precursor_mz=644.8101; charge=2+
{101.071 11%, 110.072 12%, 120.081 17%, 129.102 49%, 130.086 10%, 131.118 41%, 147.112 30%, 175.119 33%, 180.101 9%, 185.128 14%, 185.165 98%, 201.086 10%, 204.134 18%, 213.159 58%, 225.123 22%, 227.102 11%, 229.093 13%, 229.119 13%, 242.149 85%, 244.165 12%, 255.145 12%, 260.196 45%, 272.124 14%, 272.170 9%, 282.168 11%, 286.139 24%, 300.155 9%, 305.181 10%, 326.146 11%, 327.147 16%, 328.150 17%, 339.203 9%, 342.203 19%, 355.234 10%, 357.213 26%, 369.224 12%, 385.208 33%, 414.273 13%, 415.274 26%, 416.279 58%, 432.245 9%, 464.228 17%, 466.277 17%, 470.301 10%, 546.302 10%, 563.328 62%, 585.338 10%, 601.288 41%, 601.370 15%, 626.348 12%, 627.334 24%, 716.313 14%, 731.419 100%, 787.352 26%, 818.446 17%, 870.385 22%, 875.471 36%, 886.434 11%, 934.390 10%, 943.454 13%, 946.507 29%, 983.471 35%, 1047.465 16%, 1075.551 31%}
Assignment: LQLM[Oxidation]ADHGMTR
Chance of being right: 99%
Modified residues: oxidation on M4 | Chemical formula: C52H89N17O17S2 | Precursor mass error: -0.6 ppm | Bond coverage: 7 of 10 | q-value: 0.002 | Stretches of unproven order: L1-Q2, G8-T10
Annotation:
imm. Q	101.071
imm. H	110.072
y1+	175.119
b2-NH3+	225.123
b2+	242.149
b3+	355.234
y4+	464.228
y5+	601.288
y6+	716.313
y7+	787.352
y8-CH4SO+	870.385
y8+	934.390
y9-CH4SO+	983.471
y9+	1047.465

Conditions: Sample organism: Prorocentrum donghaiense. Sample conditions: material: cells (field phytoplankton); setting: coastal sea, dinoflagellate bloom area; extract: tryptic peptides, high-pH reversed-phase fraction. Proteins were subjected to digestion with trypsin. Precursors were fragmented using HCD; instrument: Q Exactive HF.